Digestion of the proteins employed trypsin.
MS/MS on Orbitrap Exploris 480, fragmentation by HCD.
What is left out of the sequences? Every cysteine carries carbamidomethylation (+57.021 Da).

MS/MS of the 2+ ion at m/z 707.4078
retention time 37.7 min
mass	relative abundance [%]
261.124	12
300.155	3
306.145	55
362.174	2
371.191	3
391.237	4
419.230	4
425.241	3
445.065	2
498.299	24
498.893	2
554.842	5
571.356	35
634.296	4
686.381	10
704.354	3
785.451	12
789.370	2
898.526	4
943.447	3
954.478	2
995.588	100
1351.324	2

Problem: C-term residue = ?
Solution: Arginine (R)

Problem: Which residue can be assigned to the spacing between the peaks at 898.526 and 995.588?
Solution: The residue matching the gap of 97.062 is proline (P), residue mass 97.053.

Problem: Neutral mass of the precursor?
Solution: With 1.00728 as the proton mass, (m/z − 1.00728) × 2 = 1412.801 Da.

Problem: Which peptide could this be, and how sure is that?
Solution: SAFLPLVDPLVSR, probability 99%

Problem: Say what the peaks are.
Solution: b3 = 306.145 | a4 = 391.237 | b4 = 419.230 | internal PLVD = 425.241 | y9 2+ = 498.299 | y10 2+ = 554.842 | y5 = 571.356 | y6 = 686.381 | y7 = 785.451 | y8 = 898.526 | y9 = 995.588

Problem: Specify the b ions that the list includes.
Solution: b3 and b4.

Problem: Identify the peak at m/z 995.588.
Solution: m/z 995.588 is labelled y9, which refers to the last 9 residues (PLVDPLVSR), charge 1+.

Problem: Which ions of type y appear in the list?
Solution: y5, y6, y7, y8, y9 and y10.